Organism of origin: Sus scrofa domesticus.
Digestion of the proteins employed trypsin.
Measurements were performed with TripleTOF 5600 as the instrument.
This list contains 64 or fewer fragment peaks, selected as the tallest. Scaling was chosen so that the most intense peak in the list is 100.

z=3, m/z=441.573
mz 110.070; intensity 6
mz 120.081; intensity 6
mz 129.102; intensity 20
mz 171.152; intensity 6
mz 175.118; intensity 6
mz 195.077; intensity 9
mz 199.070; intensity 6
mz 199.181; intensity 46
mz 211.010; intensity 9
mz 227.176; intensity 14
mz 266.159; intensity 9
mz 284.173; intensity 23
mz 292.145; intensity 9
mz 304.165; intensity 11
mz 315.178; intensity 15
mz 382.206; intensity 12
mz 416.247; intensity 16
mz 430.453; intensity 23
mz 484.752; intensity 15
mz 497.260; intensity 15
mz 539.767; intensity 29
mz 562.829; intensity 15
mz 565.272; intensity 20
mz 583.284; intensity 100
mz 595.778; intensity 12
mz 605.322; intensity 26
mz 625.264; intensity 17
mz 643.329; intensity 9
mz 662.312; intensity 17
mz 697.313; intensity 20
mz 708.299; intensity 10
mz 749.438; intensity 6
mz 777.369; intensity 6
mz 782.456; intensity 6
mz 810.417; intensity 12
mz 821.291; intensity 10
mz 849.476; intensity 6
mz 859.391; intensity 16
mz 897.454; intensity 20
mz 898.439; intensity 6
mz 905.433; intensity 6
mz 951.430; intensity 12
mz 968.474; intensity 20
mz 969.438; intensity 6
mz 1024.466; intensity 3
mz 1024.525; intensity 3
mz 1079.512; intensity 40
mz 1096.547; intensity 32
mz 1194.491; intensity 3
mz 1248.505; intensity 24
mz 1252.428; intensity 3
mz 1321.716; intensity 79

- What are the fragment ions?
  284.173,y2 +HK
583.284,y5 +PSD
292.145,y5(2+)
697.313,y6 +N
810.417,y7 +L
897.454,y8 +S
968.474,y9 +A
484.752,y9(2+)
1096.547,y10 +Q
605.322,y11(2+) +I
227.176,b2 +II
129.102,y1-H2O
565.272,y5-H2O
1079.512,y10-NH3
539.767,y10-H2O(2+)
199.181,a2
110.070,imm H

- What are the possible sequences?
  IIQASLNPSDHK - 0.99

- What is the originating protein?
  Speriolin (A0A8D0NCJ6), residues 462 to 473; it is shared, with other genes numbering 6.

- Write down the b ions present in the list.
  b2.

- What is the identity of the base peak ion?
  Identity of m/z 583.284: y5 - the last 5 residues (PSDHK), charge 1+.